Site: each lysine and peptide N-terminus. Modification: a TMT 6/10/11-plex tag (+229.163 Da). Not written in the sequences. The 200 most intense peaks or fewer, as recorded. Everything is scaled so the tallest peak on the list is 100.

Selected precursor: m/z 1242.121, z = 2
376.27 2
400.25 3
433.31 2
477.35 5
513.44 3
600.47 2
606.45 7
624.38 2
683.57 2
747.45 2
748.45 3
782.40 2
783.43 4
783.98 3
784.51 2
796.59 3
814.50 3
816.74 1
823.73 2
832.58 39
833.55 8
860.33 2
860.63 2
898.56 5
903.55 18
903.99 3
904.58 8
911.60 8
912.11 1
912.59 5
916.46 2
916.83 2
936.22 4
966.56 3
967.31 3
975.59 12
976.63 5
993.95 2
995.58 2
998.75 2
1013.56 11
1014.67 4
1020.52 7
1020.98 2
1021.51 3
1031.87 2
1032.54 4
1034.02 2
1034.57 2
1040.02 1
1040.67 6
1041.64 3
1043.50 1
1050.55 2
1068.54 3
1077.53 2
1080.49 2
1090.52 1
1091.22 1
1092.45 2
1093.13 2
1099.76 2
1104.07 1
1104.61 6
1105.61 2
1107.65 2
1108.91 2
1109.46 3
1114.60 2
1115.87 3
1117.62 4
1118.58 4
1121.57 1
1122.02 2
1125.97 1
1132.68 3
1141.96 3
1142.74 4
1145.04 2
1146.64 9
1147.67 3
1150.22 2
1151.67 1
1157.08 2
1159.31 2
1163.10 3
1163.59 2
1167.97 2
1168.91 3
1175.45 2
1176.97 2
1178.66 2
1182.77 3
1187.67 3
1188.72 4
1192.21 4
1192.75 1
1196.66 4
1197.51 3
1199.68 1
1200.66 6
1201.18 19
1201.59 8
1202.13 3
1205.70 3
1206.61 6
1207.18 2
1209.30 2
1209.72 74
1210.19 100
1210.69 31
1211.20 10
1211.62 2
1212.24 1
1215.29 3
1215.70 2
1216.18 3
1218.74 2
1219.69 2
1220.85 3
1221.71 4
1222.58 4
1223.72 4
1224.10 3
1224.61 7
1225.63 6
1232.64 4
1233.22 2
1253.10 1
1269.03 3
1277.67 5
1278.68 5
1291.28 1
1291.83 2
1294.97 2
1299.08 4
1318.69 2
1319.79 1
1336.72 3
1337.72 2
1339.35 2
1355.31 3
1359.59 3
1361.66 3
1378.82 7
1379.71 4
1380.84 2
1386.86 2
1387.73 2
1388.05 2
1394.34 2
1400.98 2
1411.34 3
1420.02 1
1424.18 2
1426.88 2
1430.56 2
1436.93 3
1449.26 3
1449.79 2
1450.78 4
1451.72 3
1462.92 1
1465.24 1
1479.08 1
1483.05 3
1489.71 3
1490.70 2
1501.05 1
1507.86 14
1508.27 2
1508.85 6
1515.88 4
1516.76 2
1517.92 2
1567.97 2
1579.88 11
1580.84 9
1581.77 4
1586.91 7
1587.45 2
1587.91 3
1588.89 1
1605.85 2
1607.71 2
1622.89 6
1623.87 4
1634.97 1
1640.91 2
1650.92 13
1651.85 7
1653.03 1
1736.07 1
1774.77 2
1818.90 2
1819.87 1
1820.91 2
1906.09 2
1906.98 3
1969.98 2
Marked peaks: 477.35 (y2 +TK), 606.45 (y3 +E), 832.58 (y5 +PE), 903.55 (y6 +A), 1146.64 (y8 +NE), 1277.67 (y9 +M), 1378.82 (y10 +T), 1507.86 (y11 +E), 1969.98 (y15), 513.44 (b3 +AVI), 600.47 (b4 +S), 975.59 (b7 +M[+15.9949]LN[+0.9840]), 1104.61 (b8 +E), 1205.70 (b9 +T), 1336.72 (b10 +M), 1450.78 (b11 +N), 1579.88 (b12 +E), 1650.92 (b13 +A), 1489.71 (y11-H2O), 1605.85 (y12-NH3), 1187.67 (b9-H2O), 1188.72 (b9-NH3), 833.55 (y5 13C), 976.63 (b7 13C), 1105.61 (b8 13C), 1147.67 (y8 13C), 1278.68 (y9 13C), 1337.72 (b10 13C), 1379.71 (y10 13C), 1451.72 (b11 13C), 1490.70 (y11-H2O 13C), 1580.84 (b12 13C), 1651.85 (b13 13C)
ID: AVISM[+15.9949]LN[+0.9840]ETMNEAPEETK picked at isotope +1 (high)
Modifications: oxidation on M5 and deamidation on N7
Formula: C99[13C]8H178N22[15N]2O38S2
Matched intensity: 25%
Order not shown by the fragments: A1-I3, M5-N7, P14-E15, T17-K18

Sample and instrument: The sample originates from Mus musculus. Sample conditions: material: cerebral cortex; time: adult; extract: N-glycopeptides (HILIC and multi-lectin enrichment, PNGase F deglycosylated); fraction: 9. Cleavage enzyme: trypsin. Instrument: Orbitrap Fusion Lumos, CID. The fragment scans are low resolution (about ±0.5 m/z).